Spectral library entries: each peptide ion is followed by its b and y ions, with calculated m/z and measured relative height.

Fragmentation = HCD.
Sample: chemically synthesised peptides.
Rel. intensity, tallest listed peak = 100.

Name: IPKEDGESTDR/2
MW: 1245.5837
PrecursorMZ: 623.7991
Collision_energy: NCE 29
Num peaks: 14
175.119 6 y1
211.144 4 b2
339.239 3 b3
468.282 2 b4
478.226 2 y4
518.731 22 y9^2+
567.257 100 y10^2+
583.309 2 b5
664.290 9 y6
779.317 11 y7
908.359 22 y8
1036.454 14 y9
1072.479 2 b10
1133.507 5 y10

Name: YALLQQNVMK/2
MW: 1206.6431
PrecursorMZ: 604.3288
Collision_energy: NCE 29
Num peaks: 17
147.113 19 y1
235.108 100 b2
278.153 13 y2
348.192 47 b3
374.195 4 y6^2+
377.222 4 y3
430.737 8 y7^2+
461.276 4 b4
487.279 9 y8^2+
491.265 13 y4
619.323 30 y5
747.382 72 y6
831.436 2 b7
860.466 79 y7
930.504 2 b8
973.550 58 y8
1044.587 19 y9

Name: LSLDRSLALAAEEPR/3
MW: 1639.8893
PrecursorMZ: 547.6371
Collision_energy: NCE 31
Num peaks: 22
175.119 20 y1
201.123 24 b2
272.172 62 y2
301.151 5 y5^2+
336.669 3 y6^2+
393.229 3 b7^2+
401.214 24 y3
428.748 10 b8^2+
485.290 4 b9^2+
530.257 57 y4
585.336 5 b5
601.294 96 y5
606.838 5 y11^2+
664.352 12 y12^2+
672.331 100 y6
720.894 51 y13^2+
764.410 66 y14^2+
785.415 33 y7
856.489 99 b8
969.573 26 b9
1040.610 10 b10
1111.647 2 b11